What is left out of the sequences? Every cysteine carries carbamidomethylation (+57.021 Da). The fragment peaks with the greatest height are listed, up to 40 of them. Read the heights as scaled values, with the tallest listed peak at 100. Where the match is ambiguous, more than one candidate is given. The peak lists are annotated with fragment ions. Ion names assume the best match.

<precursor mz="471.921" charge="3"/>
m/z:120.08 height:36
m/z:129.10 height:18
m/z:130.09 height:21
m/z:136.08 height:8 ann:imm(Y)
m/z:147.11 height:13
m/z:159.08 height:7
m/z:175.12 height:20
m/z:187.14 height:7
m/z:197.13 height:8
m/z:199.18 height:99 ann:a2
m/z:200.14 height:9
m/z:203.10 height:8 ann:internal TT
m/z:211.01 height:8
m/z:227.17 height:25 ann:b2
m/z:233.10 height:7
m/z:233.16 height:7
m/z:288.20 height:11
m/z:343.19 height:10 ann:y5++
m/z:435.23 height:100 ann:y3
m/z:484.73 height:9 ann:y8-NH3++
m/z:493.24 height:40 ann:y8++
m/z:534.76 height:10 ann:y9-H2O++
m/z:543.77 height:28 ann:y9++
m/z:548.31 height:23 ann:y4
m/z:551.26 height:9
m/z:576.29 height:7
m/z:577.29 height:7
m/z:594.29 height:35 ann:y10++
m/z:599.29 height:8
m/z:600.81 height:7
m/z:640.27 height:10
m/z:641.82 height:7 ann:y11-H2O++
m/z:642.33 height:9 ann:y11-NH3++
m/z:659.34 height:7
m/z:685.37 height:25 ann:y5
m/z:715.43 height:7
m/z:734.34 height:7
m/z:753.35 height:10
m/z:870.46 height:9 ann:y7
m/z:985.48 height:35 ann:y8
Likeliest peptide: LLTTN[+0.9840]GQHIPYR
ID confidence: near certain
Competing matches: none found
Mods: deamidation on N5 | Calculated mass: 1412.7412 Da | Intensity explained: 66% | Bond coverage: 7 of 11 | Source protein: Kinesin-like protein (bmk-1, G5ECF4) | Location: 292-303 | Protein's organism: Caenorhabditis elegans | Residues whose order the peaks leave open: G6-Q7, P10-R12

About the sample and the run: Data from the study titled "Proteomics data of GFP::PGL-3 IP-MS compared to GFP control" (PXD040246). Sample: Caenorhabditis elegans. Embryo extracts incubated with GFP-Trap beads, washed, boiled in SDS buffer, SDS-PAGE and in-gel digestion; nanoLC (C18, 73-min gradient) on Orbitrap Exploris 480 with FAIMS Pro (CV -45/-65), DDA, label-free quantification. The proteins had been digested by trypsin. Instrument: Orbitrap Exploris 480; fragmentation: HCD.